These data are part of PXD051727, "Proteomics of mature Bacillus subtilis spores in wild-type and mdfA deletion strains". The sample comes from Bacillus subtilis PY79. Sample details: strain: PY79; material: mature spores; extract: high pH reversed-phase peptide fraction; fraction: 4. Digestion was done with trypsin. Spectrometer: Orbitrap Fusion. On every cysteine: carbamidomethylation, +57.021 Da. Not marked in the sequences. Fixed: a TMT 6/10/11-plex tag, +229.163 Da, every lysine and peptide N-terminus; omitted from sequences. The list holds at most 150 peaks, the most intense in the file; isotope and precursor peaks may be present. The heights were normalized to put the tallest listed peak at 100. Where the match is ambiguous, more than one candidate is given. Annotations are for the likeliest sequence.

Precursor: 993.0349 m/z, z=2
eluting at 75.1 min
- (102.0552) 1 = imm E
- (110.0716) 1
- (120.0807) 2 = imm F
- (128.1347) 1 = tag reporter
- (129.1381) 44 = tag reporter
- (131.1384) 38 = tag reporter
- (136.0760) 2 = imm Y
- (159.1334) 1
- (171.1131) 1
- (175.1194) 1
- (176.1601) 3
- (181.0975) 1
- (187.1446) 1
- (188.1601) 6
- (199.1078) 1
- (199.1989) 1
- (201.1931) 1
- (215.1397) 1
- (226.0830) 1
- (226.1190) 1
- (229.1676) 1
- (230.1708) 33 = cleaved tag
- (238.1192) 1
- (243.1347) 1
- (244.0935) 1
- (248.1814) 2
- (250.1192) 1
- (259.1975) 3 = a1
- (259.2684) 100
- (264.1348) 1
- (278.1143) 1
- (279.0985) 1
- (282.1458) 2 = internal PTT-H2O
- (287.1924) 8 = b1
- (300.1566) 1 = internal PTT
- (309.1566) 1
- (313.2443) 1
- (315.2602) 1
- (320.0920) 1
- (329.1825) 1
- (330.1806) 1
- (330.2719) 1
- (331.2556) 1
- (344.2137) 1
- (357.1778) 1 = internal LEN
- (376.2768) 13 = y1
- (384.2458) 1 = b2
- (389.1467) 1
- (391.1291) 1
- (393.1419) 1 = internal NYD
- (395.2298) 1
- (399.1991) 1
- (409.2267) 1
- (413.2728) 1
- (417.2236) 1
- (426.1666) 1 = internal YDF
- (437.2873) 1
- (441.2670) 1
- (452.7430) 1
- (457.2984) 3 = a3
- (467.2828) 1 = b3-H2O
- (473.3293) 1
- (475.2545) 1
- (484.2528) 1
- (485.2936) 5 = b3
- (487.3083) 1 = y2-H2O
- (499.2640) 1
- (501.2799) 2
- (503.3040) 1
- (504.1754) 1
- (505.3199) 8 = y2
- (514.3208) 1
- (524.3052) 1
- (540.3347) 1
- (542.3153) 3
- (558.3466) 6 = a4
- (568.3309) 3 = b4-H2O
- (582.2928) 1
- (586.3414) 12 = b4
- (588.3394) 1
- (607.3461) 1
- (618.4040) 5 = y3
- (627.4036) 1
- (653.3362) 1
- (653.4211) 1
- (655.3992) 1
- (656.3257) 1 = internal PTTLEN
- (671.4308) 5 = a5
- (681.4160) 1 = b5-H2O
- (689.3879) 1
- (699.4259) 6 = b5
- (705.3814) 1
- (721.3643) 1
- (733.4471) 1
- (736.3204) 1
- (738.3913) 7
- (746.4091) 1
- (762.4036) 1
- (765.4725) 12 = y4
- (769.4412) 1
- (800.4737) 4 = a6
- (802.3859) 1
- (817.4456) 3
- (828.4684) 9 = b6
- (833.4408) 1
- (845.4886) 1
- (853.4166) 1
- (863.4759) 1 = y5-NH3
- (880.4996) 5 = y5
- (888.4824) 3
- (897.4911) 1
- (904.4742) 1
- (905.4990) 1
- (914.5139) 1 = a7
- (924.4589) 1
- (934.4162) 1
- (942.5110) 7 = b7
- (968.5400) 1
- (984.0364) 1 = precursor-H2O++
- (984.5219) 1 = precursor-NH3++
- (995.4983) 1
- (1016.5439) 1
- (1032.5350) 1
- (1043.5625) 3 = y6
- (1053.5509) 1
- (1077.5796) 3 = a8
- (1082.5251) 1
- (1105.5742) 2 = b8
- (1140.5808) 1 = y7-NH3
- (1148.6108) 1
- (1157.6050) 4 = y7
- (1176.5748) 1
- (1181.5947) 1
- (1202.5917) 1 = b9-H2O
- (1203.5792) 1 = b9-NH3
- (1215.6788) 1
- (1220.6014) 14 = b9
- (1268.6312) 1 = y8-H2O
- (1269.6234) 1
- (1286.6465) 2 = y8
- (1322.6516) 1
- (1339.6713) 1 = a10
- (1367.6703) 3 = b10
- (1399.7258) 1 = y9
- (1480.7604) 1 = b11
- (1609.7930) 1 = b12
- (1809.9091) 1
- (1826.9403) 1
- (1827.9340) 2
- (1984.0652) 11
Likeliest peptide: GPTTLENYDFLEK (prob. 0.99)
Modified residues: only the fixed ones | Precursor error: -0.3 ppm | Backbone bonds with an ion: 12 of 12 | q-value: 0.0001 | Taxon: Bacillus subtilis | Order not shown by the fragments: none